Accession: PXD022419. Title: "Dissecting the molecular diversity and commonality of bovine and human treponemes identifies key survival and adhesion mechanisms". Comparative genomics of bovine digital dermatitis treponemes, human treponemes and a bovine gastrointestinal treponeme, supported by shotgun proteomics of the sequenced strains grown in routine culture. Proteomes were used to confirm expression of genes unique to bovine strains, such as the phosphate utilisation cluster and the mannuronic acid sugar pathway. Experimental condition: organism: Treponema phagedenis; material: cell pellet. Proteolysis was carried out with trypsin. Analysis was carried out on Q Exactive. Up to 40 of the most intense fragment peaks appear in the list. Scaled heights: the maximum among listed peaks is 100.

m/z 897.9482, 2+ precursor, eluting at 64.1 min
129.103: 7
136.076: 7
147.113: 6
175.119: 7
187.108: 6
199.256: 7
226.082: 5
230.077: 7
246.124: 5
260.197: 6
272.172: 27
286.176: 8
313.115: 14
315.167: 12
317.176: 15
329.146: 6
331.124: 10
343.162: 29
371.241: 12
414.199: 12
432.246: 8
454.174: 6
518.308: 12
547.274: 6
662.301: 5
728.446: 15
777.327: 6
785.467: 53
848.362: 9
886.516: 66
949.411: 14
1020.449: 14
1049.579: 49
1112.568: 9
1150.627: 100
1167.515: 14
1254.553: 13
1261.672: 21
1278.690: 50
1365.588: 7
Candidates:
#1 ENSWQTYTGPIFVPR 99%
Molecular formula: C83H119N21O24; Calculated mass: 1793.8737 Da; Precursor error: +4.5 ppm; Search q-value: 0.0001; Observed mass: 1793.882 Da
Assigned peaks: 136.076: imm(Y), 175.119: y1, 226.082: b2-18, 272.172: y2, 313.115: b3-18, 331.124: b3, 371.241: y3, 518.308: y4, 728.446: y6, 785.467: y7, 886.516: y8, 1049.579: y9, 1150.627: y10, 1278.690: y11